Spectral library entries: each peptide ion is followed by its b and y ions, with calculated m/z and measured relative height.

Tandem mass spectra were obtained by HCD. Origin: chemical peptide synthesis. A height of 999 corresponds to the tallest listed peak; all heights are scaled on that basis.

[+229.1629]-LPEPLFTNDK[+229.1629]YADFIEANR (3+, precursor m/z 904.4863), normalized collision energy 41
175.12  320 y1
289.16  50 y2
343.25  999 b1
360.20  350 y3
440.31  60 b2
489.24  90 y4
569.35  340 b3
602.33  60 y5
666.40  20 b4
728.39  200 y10++
749.39  639 y6
779.49  90 b5
785.91  30 y11++
842.93  20 y12++
864.42  80 y7
893.45  40 y13++
926.55  30 b6
935.46  100 y8
966.99  30 y14++
982.03  60 b13++
1023.53  20 y15++
1055.57  30 b14++
1072.05  60 y16++
1098.52  70 y9
1185.10  30 y18++
1256.67  20 b9
1455.78  40 y10

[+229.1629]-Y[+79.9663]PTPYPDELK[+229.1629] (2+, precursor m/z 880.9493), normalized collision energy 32
376.28  350 y1
415.74  20 y5++
473.20  999 b1
489.36  160 y2
545.80  70 y7++
570.25  30 b2
596.33  20 y8++
618.40  390 y3
644.85  60 y9++
671.30  200 b3
733.43  30 y4
830.48  500 y5
931.42  260 b5
993.55  40 y6
1090.60  320 y7
1143.50  170 b7
1191.65  40 y8
1272.54  60 b8
1288.70  420 y9
1385.62  50 b9

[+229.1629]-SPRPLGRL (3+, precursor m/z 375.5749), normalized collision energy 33
132.10  80 y1
278.18  170 y5++
285.68  799 b3++
288.20  20 y2
317.20  999 b1
334.21  30 b4++
345.22  410 y3
390.75  80 b5++
404.76  220 y7++
414.26  30 b2
419.26  220 b6++
458.31  270 y4
497.31  10 b7++
555.36  889 y5

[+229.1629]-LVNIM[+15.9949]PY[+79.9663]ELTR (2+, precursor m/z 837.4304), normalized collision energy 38
175.12  480 y1
276.17  160 y2
343.25  999 b1
389.25  200 y3
442.32  529 b2
518.29  40 y4
556.37  659 b3
669.45  509 b4
816.49  160 b5
858.38  330 y6
1005.41  30 y7
1232.54  20 y9
1331.61  20 y10
1499.74  20 b10

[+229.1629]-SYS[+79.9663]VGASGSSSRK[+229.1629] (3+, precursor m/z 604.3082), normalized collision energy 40
266.69  50 y2++
310.21  90 y3++
317.20  699 b1
376.28  999 y1
397.24  70 y5++
425.75  150 y6++
469.27  200 y7++
480.27  330 b2
504.79  140 y8++
533.30  480 y9++
582.83  729 y10++
718.32  60 b12++
803.35  110 b5
850.49  70 y6
937.53  180 y7
1008.56  90 y8
1065.58  270 y9

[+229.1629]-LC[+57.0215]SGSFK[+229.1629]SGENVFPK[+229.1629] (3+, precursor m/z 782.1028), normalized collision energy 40
343.25  220 b1
376.28  290 y1
473.33  999 y2
503.28  110 b2
590.32  50 b3
619.85  80 b7++
620.40  230 y3
647.34  60 b4
663.37  50 b8++
691.88  40 b9++
719.47  50 y4
732.43  30 y9++
734.37  110 b5
756.40  140 b10++
805.97  20 y10++
813.42  490 b11++
833.51  60 y5
862.96  130 b12++
878.00  20 y12++
881.44  80 b6
921.51  20 y13++
936.49  60 b13++
962.55  20 y6
1001.53  50 y14++
1019.57  40 y7
1106.60  60 y8
1238.70  20 b7
1511.79  20 b10
1625.84  30 b11
1724.90  10 b12

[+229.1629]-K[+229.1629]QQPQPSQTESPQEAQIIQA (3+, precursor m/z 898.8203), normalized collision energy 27
218.11  190 y2
331.20  150 y3
422.28  60 b3++
534.83  150 b5++
587.43  30 b1
626.87  40 b7++
690.90  90 b8++
741.43  110 b9++
805.95  370 b10++
843.55  50 b3
849.46  999 b11++
962.02  160 b13++
1026.54  140 b14++
1062.06  180 b15++
1068.66  90 b5
1126.09  310 b16++
1182.63  130 b17++
1239.17  40 b18++

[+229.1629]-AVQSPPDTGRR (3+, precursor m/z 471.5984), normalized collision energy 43
175.12  859 y1
194.62  40 y3++
245.15  879 y4++
301.21  619 b1
351.19  180 y6++
388.24  40 y3
399.71  170 y7++
400.28  999 b2
443.23  50 y8++
489.29  210 y4
528.33  929 b3
604.32  70 y5
615.37  539 b4
701.37  160 y6
798.42  60 y7